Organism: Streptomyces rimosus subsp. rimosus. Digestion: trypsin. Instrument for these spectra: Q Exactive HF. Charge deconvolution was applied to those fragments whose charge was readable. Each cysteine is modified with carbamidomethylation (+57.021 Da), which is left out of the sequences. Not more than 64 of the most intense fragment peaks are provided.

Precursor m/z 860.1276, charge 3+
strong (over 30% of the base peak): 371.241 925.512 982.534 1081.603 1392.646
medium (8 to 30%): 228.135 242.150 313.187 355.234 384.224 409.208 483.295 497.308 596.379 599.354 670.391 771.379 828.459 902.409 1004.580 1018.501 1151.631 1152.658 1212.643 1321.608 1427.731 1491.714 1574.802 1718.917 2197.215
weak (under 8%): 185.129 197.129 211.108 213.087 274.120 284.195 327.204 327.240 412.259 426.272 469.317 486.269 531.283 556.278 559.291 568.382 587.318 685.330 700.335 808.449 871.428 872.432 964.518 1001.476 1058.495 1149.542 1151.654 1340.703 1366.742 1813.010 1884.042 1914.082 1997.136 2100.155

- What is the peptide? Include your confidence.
  AIGLAAVPDPVFSGAMVGPGTAIDPVR, confident

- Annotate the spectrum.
  - b2, 185.129
- internal VP, 197.129
- internal PD, 213.087
- b3, 242.150
- internal IGL, 284.195
- internal GLAA, 313.187
- a4, 327.240
- b4, 355.234
- y3, 371.241
- internal VPDP, 409.208
- b5, 426.272
- a6, 469.317
- y4, 486.269
- b6, 497.308
- internal PDPVF, 556.278
- internal PVFSGA, 559.291
- a7, 568.382
- b7, 596.379
- y5, 599.354
- y6, 670.391
- y8, 828.459
- y9, 925.512
- y10-H2O, 964.518
- y10, 982.534
- b11, 1004.580
- y11, 1081.603
- b12, 1151.654
- y12, 1212.643
- y14, 1340.703
- b15, 1366.742
- y15, 1427.731
- y16, 1574.802